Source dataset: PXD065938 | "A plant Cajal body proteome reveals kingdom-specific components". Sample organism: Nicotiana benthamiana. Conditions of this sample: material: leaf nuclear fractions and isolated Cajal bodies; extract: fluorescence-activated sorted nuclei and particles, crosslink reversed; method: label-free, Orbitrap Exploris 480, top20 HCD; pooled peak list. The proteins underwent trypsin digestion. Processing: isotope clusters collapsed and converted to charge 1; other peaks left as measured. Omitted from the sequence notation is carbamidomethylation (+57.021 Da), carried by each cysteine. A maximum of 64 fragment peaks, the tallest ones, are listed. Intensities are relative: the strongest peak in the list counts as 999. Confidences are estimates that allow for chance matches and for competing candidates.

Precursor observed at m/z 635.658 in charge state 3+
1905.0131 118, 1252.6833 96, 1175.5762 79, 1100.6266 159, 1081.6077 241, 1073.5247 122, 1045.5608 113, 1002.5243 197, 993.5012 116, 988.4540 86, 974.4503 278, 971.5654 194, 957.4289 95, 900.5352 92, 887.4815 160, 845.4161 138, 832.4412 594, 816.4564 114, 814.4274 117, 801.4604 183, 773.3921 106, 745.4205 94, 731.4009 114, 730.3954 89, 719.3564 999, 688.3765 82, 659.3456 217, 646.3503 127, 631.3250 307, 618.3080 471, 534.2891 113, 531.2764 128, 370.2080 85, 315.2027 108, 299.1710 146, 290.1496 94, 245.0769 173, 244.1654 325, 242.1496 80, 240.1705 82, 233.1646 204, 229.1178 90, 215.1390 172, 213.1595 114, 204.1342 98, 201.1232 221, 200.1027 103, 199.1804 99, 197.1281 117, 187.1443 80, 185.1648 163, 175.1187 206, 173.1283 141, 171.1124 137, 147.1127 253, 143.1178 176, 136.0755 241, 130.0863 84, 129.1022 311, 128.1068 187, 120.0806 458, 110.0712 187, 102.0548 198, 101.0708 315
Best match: FIQNQVDEVLTSSEAPK
ID confidence: tentative
Close rivals: FIQNQVDEVITSSEAPK [tentative]
Matched peaks (first sequence):
ion	m/z
y7	719.3564
y8	832.4412
y6	618.3080
F immonium	120.0806
y2	244.1654
Q immonium	101.0708
y1-18	129.1022
b5	631.3250
b8	974.4503
y1	147.1127
int EV-28	201.1232
a2	233.1646
E immonium	102.0548
int DE	245.0769
int LT	215.1390
int VL-28	185.1648
b7	845.4161
y5	531.2764
b9	1073.5247
int LT-18	197.1281
y8-18	814.4274
int VL	213.1595
y3	315.2027
b8-17	957.4289
int EV	229.1178
y1-17	130.0863
int LT-28	187.1443
int IQ	242.1496
y11	1175.5762